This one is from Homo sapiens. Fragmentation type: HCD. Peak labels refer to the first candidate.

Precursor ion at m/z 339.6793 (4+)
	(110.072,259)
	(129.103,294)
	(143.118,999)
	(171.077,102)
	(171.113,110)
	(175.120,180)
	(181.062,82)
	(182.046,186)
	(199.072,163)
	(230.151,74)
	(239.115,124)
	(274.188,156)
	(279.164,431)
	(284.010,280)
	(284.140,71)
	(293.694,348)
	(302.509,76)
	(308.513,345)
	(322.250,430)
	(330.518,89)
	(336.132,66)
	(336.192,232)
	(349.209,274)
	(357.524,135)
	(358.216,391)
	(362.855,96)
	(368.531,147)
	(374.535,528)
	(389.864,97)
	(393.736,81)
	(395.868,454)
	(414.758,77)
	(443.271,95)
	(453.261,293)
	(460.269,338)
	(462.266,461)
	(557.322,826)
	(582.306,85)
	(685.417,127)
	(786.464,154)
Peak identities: {"175.120": "y1+", "274.188": "y2+", "460.269": "y3+", "557.322": "y4+", "279.164": "y4++", "685.417": "y5+", "786.464": "y6+", "393.736": "y6++", "462.266": "y7++", "308.513": "y7+++", "357.524": "y8+++", "395.868": "y9+++", "171.113": "b2+", "453.261": "y7-H2O++", "143.118": "a2+", "230.151": "internal TK", "239.115": "internal HT", "284.140": "internal PW", "110.072": "immonium H"}
Best candidate: GLDM[Oxidation]HTKPWVR - 99%
Modifications: oxidation on M4
Molecular formula: C60H94N18O16S
Calculated mass: 1354.6816 Da
Mass error: +4.8 ppm
Protein match: Betaine--homocysteine S-methyltransferase 1 (BHMT, Q93088)
Location: 334-344
Organism: Homo sapiens
Neutral mass: 1354.688 Da
Order not shown by the fragments: G1-L2